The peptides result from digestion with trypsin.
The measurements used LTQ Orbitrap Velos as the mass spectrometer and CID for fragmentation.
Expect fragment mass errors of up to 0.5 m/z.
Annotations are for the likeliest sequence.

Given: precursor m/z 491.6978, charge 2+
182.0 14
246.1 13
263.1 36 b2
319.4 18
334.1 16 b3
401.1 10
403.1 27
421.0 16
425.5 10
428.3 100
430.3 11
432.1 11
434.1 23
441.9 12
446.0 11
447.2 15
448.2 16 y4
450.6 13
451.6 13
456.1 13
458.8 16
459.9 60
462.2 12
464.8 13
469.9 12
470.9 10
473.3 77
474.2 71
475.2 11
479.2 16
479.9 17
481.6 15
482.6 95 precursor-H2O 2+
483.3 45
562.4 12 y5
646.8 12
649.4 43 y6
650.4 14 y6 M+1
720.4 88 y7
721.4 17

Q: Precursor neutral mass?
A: The expression (m/z − 1.00728) × 2 evaluates to 981.381 Da.

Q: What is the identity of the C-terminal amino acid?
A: Arginine, symbol R.

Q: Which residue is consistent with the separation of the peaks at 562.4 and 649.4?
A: The peaks are 87.0 apart, matching serine (S) with residue mass 87.0.

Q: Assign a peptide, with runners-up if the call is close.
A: DM(+15.99)ASNEGSR [0.99]

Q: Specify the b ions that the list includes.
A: b2 and b3.